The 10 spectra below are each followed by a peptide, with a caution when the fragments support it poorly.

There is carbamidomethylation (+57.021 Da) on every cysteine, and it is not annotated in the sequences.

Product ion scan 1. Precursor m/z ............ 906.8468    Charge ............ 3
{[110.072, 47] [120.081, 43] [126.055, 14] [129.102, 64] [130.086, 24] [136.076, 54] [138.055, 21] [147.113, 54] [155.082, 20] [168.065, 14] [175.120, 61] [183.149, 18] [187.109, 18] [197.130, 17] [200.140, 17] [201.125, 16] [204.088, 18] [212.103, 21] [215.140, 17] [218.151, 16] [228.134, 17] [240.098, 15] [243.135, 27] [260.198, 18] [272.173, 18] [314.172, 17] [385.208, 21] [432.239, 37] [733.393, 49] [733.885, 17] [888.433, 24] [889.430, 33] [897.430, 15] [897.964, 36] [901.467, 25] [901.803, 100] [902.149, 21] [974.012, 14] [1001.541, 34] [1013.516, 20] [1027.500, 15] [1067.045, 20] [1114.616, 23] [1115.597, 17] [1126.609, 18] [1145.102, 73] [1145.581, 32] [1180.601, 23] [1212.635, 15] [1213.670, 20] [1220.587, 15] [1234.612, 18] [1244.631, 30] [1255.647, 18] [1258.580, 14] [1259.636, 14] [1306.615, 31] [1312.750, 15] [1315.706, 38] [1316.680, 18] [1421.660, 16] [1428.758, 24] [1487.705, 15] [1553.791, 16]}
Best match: no reliable match

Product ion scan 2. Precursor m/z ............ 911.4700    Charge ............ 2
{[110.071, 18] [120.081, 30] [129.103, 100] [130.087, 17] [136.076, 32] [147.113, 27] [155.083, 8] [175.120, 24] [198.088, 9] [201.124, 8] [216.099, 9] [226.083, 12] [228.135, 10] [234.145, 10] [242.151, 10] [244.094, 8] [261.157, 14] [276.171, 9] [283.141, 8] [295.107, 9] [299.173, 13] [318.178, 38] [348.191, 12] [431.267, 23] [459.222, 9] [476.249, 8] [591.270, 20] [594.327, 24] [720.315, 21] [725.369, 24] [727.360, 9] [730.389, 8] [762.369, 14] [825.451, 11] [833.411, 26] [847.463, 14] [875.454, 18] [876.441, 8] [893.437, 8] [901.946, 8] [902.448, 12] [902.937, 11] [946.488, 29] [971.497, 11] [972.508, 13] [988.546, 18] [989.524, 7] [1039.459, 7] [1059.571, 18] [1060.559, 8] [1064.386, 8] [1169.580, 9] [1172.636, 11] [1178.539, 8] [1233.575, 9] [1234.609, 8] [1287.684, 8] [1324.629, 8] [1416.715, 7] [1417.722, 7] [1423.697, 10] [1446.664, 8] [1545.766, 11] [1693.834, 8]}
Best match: no confident match

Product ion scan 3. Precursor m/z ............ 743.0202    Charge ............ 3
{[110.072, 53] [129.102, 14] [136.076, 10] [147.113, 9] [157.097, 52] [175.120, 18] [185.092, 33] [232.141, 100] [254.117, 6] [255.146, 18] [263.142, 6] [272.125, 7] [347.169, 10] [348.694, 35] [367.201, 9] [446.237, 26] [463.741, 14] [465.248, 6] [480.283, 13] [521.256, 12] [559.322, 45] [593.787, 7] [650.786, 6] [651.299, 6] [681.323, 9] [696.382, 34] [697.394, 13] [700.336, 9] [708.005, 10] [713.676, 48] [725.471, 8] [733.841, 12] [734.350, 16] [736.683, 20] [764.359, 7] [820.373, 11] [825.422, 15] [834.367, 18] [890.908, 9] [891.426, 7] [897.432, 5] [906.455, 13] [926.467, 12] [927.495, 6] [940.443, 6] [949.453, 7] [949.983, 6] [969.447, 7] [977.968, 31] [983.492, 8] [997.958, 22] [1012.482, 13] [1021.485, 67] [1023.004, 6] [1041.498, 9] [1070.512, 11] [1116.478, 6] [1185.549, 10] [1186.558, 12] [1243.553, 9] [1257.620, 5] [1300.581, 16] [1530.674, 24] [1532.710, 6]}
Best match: HANRRGDSFGDSFTPYFPR
Confidence in the match: 25%
Close rivals: none in contention
Peak labels:
{[110.072, 53][immonium H] [129.102, 14][?] [136.076, 10][immonium Y] [147.113, 9][?] [157.097, 52][?] [175.120, 18][y1] [185.092, 33][?] [232.141, 100][?] [254.117, 6][?] [255.146, 18][y2-NH3] [263.142, 6][?] [272.125, 7][?] [347.169, 10][?] [348.694, 35][?] [367.201, 9][?] [446.237, 26][?] [463.741, 14][?] [465.248, 6][?] [480.283, 13][?] [521.256, 12][b9^2] [559.322, 45][?] [593.787, 7][y10^2] [650.786, 6][b12^2] [651.299, 6][?] [681.323, 9][?] [696.382, 34][?] [697.394, 13][?] [700.336, 9][?] [708.005, 10][?] [713.676, 48][?] [725.471, 8][?] [733.841, 12][?] [734.350, 16][?] [736.683, 20][?] [764.359, 7][?] [820.373, 11][?] [825.422, 15][?] [834.367, 18][?] [890.908, 9][?] [891.426, 7][?] [897.432, 5][?] [906.455, 13][?] [926.467, 12][?] [927.495, 6][?] [940.443, 6][?] [949.453, 7][?] [949.983, 6][?] [969.447, 7][b17-H2O^2] [977.968, 31][?] [983.492, 8][?] [997.958, 22][?] [1012.482, 13][?] [1021.485, 67][?] [1023.004, 6][?] [1041.498, 9][b9] [1070.512, 11][?] [1116.478, 6][?] [1185.549, 10][?] [1186.558, 12][y10] [1243.553, 9][?] [1257.620, 5][?] [1300.581, 16][b12] [1530.674, 24][b14-H2O] [1532.710, 6][?]}

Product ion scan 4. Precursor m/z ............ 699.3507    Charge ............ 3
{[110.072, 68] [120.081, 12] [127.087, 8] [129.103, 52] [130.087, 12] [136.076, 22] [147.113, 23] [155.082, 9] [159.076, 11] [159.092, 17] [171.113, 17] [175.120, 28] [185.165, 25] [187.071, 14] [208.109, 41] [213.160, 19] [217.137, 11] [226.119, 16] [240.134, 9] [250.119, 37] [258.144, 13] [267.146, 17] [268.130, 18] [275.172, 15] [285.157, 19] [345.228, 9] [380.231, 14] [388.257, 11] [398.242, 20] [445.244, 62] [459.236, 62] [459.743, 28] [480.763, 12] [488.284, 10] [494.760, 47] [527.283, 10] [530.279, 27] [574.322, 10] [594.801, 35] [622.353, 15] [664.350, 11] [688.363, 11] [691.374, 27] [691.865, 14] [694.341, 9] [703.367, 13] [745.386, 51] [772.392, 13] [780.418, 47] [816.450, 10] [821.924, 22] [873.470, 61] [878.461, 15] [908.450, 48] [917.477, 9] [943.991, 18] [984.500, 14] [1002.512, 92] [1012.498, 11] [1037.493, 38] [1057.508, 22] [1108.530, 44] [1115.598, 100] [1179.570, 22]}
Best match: no peptide assigned

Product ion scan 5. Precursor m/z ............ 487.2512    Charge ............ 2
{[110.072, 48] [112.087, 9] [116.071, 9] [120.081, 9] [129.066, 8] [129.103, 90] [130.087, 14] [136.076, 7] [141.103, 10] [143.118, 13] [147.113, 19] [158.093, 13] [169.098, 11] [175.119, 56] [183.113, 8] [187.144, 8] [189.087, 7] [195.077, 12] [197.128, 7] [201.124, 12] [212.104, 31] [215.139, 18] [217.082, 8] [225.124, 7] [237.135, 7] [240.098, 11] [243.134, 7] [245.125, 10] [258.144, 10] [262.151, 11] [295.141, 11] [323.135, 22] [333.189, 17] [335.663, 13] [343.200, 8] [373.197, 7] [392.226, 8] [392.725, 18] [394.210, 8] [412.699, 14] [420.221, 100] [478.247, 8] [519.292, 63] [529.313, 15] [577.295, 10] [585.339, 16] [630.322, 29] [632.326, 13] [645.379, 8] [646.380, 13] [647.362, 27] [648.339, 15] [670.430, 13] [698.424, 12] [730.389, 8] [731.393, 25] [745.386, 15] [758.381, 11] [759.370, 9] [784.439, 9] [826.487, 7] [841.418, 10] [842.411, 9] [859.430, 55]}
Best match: VEPAVDTSR
Confidence in the match: 80%
Close rivals: none in contention
Peak labels:
{[110.072, 48][?] [112.087, 9][immonium R-NH3] [116.071, 9][?] [120.081, 9][?] [129.066, 8][?] [129.103, 90][?] [130.087, 14][?] [136.076, 7][?] [141.103, 10][?] [143.118, 13][?] [147.113, 19][?] [158.093, 13][y1-NH3] [169.098, 11][?] [175.119, 56][y1] [183.113, 8][?] [187.144, 8][?] [189.087, 7][?] [195.077, 12][?] [197.128, 7][?] [201.124, 12][a2] [212.104, 31][?] [215.139, 18][?] [217.082, 8][?] [225.124, 7][?] [237.135, 7][?] [240.098, 11][?] [243.134, 7][?] [245.125, 10][y2-NH3] [258.144, 10][?] [262.151, 11][y2] [295.141, 11][?] [323.135, 22][?] [333.189, 17][?] [335.663, 13][?] [343.200, 8][?] [373.197, 7][y7^2] [392.226, 8][?] [392.725, 18][?] [394.210, 8][?] [412.699, 14][?] [420.221, 100][?] [478.247, 8][precursor-H2O^2] [519.292, 63][?] [529.313, 15][?] [577.295, 10][y5] [585.339, 16][?] [630.322, 29][y6-H2O] [632.326, 13][?] [645.379, 8][?] [646.380, 13][?] [647.362, 27][?] [648.339, 15][?] [670.430, 13][?] [698.424, 12][?] [730.389, 8][?] [731.393, 25][?] [745.386, 15][y7] [758.381, 11][?] [759.370, 9][?] [784.439, 9][?] [826.487, 7][?] [841.418, 10][?] [842.411, 9][?] [859.430, 55][?]}

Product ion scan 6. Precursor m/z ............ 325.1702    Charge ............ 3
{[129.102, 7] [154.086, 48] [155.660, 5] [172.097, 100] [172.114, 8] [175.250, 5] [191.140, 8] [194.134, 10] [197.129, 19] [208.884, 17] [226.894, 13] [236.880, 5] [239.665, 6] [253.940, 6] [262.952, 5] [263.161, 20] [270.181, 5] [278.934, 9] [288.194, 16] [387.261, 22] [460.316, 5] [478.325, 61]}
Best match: no peptide assigned

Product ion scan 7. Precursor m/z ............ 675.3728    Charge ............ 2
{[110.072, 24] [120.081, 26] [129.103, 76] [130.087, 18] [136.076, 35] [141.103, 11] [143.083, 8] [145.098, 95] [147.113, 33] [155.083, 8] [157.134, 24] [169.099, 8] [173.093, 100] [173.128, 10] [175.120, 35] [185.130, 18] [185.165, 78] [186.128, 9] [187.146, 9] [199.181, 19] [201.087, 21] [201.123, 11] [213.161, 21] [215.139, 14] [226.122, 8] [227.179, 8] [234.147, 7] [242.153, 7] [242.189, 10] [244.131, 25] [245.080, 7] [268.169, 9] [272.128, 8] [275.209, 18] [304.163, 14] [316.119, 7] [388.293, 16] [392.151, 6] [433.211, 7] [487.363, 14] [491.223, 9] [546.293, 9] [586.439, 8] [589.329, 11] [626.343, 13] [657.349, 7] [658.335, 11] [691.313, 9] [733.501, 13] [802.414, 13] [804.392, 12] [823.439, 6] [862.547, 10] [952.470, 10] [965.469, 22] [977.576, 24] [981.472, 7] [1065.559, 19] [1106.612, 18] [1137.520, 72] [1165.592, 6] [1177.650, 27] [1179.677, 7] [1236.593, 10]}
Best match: no peptide assigned

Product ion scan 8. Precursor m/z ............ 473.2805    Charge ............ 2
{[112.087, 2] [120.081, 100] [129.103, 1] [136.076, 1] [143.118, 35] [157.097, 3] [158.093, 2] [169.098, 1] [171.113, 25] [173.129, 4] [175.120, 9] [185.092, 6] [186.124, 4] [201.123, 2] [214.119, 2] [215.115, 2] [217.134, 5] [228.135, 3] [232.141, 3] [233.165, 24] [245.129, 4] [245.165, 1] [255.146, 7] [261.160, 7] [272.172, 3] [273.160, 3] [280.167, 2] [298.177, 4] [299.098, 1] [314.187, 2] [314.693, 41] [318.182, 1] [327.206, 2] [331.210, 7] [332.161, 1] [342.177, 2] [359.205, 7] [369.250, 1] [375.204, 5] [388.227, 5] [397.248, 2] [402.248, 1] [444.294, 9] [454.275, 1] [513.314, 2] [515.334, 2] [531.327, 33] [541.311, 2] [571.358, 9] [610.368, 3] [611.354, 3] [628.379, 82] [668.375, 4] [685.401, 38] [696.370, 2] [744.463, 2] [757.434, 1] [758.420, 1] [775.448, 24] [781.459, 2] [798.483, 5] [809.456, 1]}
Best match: FLNVLSPR
Confidence in the match: 90%
Close rivals: none in contention
Modifications: none
Molecular formula: C44H72N12O11
Matched intensity: 42%
Species: Homo sapiens
Peak labels:
{[112.087, 2][immonium R-NH3] [120.081, 100][immonium F] [129.103, 1][?] [136.076, 1][?] [143.118, 35][?] [157.097, 3][?] [158.093, 2][y1-NH3] [169.098, 1][?] [171.113, 25][?] [173.129, 4][?] [175.120, 9][y1] [185.092, 6][?] [186.124, 4][?] [201.123, 2][?] [214.119, 2][?] [215.115, 2][?] [217.134, 5][?] [228.135, 3][y4-NH3^2] [232.141, 3][?] [233.165, 24][a2] [245.129, 4][?] [245.165, 1][?] [255.146, 7][y2-NH3] [261.160, 7][b2] [272.172, 3][y2] [273.160, 3][?] [280.167, 2][internal LSP-H2O] [298.177, 4][internal LSP] [299.098, 1][?] [314.187, 2][?] [314.693, 41][?] [318.182, 1][?] [327.206, 2][internal LNV] [331.210, 7][?] [332.161, 1][?] [342.177, 2][y3-NH3] [359.205, 7][y3] [369.250, 1][?] [375.204, 5][b3] [388.227, 5][?] [397.248, 2][internal VLSP] [402.248, 1][?] [444.294, 9][?] [454.275, 1][y4-H2O] [513.314, 2][?] [515.334, 2][?] [531.327, 33][?] [541.311, 2][?] [571.358, 9][y5] [610.368, 3][?] [611.354, 3][?] [628.379, 82][?] [668.375, 4][y6-NH3] [685.401, 38][y6] [696.370, 2][?] [744.463, 2][?] [757.434, 1][?] [758.420, 1][?] [775.448, 24][?] [781.459, 2][y7-NH3] [798.483, 5][y7] [809.456, 1][?]}

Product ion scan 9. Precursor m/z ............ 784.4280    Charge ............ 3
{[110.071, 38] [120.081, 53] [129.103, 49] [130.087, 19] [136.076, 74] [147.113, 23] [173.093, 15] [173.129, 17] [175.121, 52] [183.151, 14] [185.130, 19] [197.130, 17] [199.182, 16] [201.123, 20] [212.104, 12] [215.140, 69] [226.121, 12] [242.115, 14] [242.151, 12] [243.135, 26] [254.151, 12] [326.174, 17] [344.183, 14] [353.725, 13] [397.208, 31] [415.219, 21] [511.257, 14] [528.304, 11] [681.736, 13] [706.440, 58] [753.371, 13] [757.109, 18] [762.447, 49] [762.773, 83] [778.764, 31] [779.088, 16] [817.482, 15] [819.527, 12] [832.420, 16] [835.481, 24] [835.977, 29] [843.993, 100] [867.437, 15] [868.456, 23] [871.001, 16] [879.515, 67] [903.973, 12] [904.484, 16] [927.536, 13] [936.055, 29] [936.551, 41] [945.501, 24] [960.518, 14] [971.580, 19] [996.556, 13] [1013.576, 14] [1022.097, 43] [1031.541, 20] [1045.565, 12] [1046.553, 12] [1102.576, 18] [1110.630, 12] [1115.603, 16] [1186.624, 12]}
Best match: none found

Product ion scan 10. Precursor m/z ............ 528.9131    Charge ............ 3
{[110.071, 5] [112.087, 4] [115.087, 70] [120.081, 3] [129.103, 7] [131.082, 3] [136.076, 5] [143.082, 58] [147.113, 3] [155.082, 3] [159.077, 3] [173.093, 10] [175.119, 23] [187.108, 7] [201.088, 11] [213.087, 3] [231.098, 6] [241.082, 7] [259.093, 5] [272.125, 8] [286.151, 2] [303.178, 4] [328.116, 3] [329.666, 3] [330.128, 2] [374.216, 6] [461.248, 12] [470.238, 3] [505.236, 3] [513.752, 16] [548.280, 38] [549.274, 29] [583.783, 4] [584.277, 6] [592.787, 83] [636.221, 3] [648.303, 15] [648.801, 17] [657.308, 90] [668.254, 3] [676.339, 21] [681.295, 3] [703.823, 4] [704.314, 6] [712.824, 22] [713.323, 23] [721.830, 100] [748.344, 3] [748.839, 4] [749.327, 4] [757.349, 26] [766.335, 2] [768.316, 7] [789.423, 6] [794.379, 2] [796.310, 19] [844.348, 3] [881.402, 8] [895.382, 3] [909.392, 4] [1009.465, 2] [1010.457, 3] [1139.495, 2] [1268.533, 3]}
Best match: no confident match

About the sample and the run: The sample is from Homo sapiens. Sample details: material: integrin adhesion complexes from keratinocytes; time: 72 h culture; extract: DTBP-crosslinked integrin adhesion complex isolation, in-gel trypsin digestion. Proteins were proteolysed with trypsin. Spectra from Q Exactive HF.